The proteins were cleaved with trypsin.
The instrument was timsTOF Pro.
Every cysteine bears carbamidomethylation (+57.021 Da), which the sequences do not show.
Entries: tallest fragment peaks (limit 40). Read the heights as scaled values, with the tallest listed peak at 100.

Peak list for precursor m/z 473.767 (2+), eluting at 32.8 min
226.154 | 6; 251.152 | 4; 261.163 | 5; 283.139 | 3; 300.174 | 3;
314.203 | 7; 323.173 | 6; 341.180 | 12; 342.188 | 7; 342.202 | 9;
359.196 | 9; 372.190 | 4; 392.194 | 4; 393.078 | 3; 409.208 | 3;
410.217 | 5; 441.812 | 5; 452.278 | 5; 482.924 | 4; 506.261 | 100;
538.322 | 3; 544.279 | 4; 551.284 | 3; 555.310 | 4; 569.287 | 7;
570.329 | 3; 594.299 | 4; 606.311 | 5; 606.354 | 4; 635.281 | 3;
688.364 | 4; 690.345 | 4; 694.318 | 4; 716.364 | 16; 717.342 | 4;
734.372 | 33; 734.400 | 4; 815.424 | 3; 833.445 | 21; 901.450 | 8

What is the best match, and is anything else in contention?
LVEVPKDF
Conf.: 0.99

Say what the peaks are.
506.261 y4, 734.372 y6, 833.445 y7, 716.364 y6-H2O, 341.180 internal-PKD, 342.202 b3, 314.203 a3, 226.154 internal-PK, 717.342 y6-NH3, 409.208 y3, 538.322 b5, 815.424 y7-H2O

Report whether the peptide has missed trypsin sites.
Uncut after K6; total 1.

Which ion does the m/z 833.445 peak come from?
For m/z 833.445, the assignment is y7: the last 7 residues (VEVPKDF), charge 1+.

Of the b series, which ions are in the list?
b3 and b5.

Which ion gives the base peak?
Ion y4 is the peak at m/z 506.261: the last 4 residues (PKDF), charge 1+.